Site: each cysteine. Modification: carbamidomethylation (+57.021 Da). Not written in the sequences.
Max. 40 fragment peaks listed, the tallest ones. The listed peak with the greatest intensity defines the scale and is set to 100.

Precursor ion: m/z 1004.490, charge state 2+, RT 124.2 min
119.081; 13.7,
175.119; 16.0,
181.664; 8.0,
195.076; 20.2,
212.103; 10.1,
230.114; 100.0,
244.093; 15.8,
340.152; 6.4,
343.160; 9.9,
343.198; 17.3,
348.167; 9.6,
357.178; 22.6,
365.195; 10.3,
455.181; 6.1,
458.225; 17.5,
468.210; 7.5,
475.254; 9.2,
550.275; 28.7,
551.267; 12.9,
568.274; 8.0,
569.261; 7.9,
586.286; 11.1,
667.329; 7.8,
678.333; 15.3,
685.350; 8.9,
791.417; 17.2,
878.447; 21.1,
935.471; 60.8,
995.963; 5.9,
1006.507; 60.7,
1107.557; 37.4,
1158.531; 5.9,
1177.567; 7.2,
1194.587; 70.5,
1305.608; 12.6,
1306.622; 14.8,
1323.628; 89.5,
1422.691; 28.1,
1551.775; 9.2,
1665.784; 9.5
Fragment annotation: 175.119 is y1 +R, 365.195 is y2 +W[+3.9949], 550.275 is y4 +GQ, 678.333 is y5 +Q, 791.417 is y6 +L, 878.447 is y7 +S, 935.471 is y8 +G, 1006.507 is y9 +A, 1107.557 is y10 +T, 1194.587 is y11 +S, 1323.628 is y12 +E, 1422.691 is y13 +V, 1665.784 is y15 +DQ, 230.114 is b2 +TQ, 343.198 is b3 +I, 458.225 is b4 +D, 586.286 is b5 +Q, 685.350 is b6 +V, 348.167 is y2-NH3, 1177.567 is y11-NH3, 1305.608 is y12-H2O, 212.103 is b2-H2O, 568.274 is b5-H2O, 569.261 is b5-NH3, 244.093 is DQ internal, 343.160 is DQV internal, 357.178 is QID internal, 1306.622 is y12-H2O isotope
Call: TQIDQVESTAGSLQGQW[+3.9949]R [90%]
PTMs: oxidation to kynurenine on W17; Molecular formula: C83H134N26O32; Theoretical neutral mass: 2006.9657 Da; Explained intensity: 87%; Cleavages seen: 15 of 17; Protein match: ESAT-6-like protein EsxB (esxB, P9WNK5); Species: Mycobacterium tuberculosis; Observed mass: 2006.965 Da; Residues whose order the peaks leave open: T1-Q2, G15-Q16

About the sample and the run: Sample species: Mycobacterium tuberculosis H37Rv. Proteolysis was carried out with trypsin. Spectra from Orbitrap Eclipse.